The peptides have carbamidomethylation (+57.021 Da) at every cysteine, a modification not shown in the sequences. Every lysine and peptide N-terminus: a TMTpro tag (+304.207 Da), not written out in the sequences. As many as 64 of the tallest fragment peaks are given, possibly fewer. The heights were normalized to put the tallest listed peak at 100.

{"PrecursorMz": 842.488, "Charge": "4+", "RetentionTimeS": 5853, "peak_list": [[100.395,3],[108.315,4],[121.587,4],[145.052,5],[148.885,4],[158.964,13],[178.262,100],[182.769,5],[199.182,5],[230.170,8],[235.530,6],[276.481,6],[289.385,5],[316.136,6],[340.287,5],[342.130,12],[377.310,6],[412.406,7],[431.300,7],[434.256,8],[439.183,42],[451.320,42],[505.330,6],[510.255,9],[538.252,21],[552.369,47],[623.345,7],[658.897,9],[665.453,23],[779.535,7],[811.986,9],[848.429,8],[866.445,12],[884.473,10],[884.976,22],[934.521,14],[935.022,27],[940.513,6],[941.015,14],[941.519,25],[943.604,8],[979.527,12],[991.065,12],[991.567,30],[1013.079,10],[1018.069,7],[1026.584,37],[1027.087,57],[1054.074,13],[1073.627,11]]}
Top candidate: ETETTLPIKMDLAPPEDVLLTK (very likely, 90%)
Mods: only the fixed ones | Share of listed intensity explained: 49% | Cleavages seen: 9 of 21 | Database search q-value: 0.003 | Protein: Microtubule-associated protein 4 (Map4, P27546) | Position in protein: 348-369 | Protein's organism: Mus musculus | Measured neutral mass: 3365.923 Da | Residues the ladder does not order: T2-T5, P7-D11, P14-L19
Annotated peaks: 1027.087 b13++ isotope, 552.369 y2, 439.183 int PPED, 451.320 y1, 1026.584 b13++, 935.022 b11++ isotope, 665.453 y3, 538.252 int PPEDV, 934.521 b11++, 866.445 b5, 979.527 b6, 342.130 int PED, 991.065 b12++, 434.256 b1, 848.429 b5-H2O, 1018.069 b13-NH3++

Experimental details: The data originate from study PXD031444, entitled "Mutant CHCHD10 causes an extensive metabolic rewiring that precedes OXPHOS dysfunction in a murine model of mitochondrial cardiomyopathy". The sample was taken from Mus musculus. The sample: material: heart. The peptides come from proteins digested with trypsin. The instrument was Orbitrap Fusion Lumos, and the fragmentation method was HCD.